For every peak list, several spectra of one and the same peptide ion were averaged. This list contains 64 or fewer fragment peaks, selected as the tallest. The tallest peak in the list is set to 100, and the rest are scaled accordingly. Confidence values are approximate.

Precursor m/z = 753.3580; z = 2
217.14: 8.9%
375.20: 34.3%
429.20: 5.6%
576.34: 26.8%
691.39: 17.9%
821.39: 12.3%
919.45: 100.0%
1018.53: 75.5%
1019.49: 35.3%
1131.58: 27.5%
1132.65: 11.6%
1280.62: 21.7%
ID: ENMLVVEDIC(+57.02)QR
ID confidence: fairly high
Mods: carbamidomethylation on C10
Molecular formula: C61H104N18O22S2
Intensity explained: 87%
Cleavages seen: 5 of 11
Source protein: Isochorismate synthase MenF (menF, P38051)
Position in protein: 284-295
Fragment annotation:
217.14: 8.9% = ?
375.20: 34.3% = b3
429.20: 5.6% = ?
576.34: 26.8% = y4
691.39: 17.9% = y5
821.39: 12.3% = ?
919.45: 100.0% = y7
1018.53: 75.5% = y8
1019.49: 35.3% = y8 isotope
1131.58: 27.5% = y9
1132.65: 11.6% = y9 isotope
1280.62: 21.7% = ?

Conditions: The material is from Escherichia coli. The fragmentation method was HCD. Fragment m/z values are accurate only to about 0.5.